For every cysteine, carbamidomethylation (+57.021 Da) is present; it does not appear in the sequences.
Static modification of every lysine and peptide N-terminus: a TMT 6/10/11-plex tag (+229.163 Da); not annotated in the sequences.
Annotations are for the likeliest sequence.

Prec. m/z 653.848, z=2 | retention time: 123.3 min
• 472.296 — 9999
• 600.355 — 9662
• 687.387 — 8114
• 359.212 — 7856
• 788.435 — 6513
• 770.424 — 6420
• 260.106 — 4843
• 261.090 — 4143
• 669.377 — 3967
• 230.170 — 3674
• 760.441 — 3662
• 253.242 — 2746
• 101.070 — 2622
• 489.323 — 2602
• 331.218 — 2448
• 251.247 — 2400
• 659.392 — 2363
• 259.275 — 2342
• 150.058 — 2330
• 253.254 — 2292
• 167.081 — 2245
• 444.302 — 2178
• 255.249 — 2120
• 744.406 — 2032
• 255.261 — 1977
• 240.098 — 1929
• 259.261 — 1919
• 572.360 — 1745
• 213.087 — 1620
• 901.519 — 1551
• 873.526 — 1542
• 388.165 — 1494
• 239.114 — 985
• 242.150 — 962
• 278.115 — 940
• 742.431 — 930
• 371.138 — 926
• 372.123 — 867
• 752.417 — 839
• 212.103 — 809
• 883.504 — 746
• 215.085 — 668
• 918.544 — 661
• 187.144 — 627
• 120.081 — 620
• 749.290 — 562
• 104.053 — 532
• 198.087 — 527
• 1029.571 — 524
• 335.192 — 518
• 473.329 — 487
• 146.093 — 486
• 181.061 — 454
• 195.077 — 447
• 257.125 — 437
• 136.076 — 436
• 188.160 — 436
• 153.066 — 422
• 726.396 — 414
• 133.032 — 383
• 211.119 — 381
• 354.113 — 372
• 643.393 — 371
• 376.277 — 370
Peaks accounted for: y1 at 150.06 | y2 at 278.12 | b1 at 359.21 | b2 at 472.30 | b3 at 600.36 | b4 at 687.39 | b5 at 788.44 | b6 at 901.52 | b7 at 1029.57 | y2-H2O at 260.11 | y2-NH3 at 261.09 | y3-H2O at 388.17 | b4-H2O at 669.38 | b5-H2O at 770.42 | b6-H2O at 883.50 | a1 at 331.22 | a2 at 444.30 | a3 at 572.36 | a4 at 659.39 | a5 at 760.44 | a6 at 873.53 | internal-IQ at 242.15 | internal-QQ at 257.13 | immonium Q at 101.07 | immonium M at 104.05 | whole tag at 230.17
ID: EIQSTLQQM - 0.99
Modifications: only the fixed ones; Formula: C52[13C]4H96N13[15N]O19S; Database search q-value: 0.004; Protein match: Vitellogenin (MGAL_10B083961, A0A8B6F3S5); Residues the ladder does not order: none

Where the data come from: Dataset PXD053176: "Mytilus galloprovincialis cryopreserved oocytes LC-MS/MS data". Sample organism: Mytilus galloprovincialis. Recorded for this sample: material: oocytes; multiplexed conditions: seawater control, DMSO 1.5 M, ethylene glycol 1.5 M, each cryoprotectant with flash freezing or monitored slow freezing; fraction: 3. For digestion, trypsin was used. The instrument in this experiment was LTQ Orbitrap Elite.